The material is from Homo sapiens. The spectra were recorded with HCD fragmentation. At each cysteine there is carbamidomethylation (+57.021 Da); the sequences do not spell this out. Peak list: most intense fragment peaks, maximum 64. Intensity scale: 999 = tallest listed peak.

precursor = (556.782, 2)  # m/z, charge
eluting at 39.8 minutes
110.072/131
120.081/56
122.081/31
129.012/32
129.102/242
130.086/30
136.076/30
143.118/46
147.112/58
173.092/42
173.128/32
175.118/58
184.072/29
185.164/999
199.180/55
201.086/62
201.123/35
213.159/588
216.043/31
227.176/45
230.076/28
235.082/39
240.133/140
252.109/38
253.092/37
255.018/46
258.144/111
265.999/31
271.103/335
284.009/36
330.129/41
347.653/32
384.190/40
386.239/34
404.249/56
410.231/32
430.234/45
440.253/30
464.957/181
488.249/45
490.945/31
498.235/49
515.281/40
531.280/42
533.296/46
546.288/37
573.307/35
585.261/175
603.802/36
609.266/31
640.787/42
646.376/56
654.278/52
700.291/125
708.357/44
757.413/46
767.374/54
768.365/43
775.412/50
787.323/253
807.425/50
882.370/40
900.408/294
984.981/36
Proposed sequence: VLLSDSNLHD
Reliability: 99%
Other contenders: none found
Molecular formula: C47H77N13O18 | Monoisotopic mass: 1111.5510 Da | Share of listed intensity explained: 56% | Bond coverage: 7 of 9 | Protein: Anamorsin (CIAPIN1, Q6FI81) | Position in protein: 302-311
Labelled peaks: 271.103 -> y2 +HD, 384.190 -> y3 +L, 498.235 -> y4 +N, 585.261 -> y5 +S, 700.291 -> y6 +D, 787.323 -> y7 +S, 900.408 -> y8 +L, 213.159 -> b2 +VL, 253.092 -> y2-H2O, 185.164 -> a2, 173.128 -> LS-CO internal, 199.180 -> LL-CO internal, 201.123 -> LS internal, 227.176 -> LL internal, 110.072 -> imm. H